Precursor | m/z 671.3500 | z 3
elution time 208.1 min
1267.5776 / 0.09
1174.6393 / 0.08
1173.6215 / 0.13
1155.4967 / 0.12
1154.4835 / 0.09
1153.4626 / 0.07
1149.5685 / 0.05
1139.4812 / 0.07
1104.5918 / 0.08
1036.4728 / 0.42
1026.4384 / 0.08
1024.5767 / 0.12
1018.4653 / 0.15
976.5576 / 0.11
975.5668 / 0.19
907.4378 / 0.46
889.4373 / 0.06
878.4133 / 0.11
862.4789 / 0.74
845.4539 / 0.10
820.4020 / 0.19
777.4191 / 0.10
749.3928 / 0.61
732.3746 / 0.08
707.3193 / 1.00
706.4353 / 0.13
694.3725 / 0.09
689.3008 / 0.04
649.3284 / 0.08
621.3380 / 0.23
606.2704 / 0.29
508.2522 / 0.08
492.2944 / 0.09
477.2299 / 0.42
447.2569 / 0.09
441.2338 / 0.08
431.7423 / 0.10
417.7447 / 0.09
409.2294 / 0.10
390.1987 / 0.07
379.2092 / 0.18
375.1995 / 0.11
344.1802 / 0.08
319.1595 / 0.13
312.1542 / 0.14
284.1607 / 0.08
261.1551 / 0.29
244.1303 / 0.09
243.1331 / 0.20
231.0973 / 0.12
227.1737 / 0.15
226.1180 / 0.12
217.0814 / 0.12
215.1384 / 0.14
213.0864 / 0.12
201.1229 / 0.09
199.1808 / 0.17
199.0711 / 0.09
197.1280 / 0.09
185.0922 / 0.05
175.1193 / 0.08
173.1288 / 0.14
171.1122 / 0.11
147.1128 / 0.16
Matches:
1. IQHLEQLLESITESENK selected as M+1 - 90%
Modified residues: none
Elemental formula: C86H143N23O32
Calculated mass: 2010.0269 Da
Bonds covered: 14 of 16
Source protein: Nesprin-2 (SYNE2, Q8WXH0)
Taxon: Homo sapiens
Explained peaks:
147.1128: y1
173.1288: int(SI-CO)
197.1280: int(IT-H2O)
199.0711: int(ES-H2O)
199.1808: int(LL-CO)
201.1229: int(SI)
213.0864: int(TE-H2O)
215.1384: int(IT)
217.0814: int(ES)
227.1737: int(LL)
231.0973: int(TE)
243.1331: int(LE)
244.1303: y2-NH3
261.1551: y2
344.1802: int(ITE)
375.1995: b6^2
379.2092: b3
390.1987: y3
431.7423: b7^2
477.2299: y4
492.2944: b4
508.2522: int(QHLE)
606.2704: y5
621.3380: b5
689.3008: y6-H2O
694.3725: b12-H2O^2
707.3193: y6
732.3746: b6-NH3
749.3928: b6
820.4020: y7
845.4539: b7-NH3
862.4789: b7
889.4373: y8-H2O
907.4378: y8
975.5668: b8
1018.4653: y9-H2O
1036.4728: y9
1104.5918: b9
1149.5685: y10
1173.6215: b10-H2O

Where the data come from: The analysed material came from Homo sapiens. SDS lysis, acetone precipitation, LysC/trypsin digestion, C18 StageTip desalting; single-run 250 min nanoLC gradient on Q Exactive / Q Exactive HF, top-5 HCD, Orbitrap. Recorded for this sample: material: high-grade serous ovarian tumour tissue; clinical group: high-grade serous ovarian cancer. Proteolytic enzyme: trypsin. Which fragmentation method? HCD.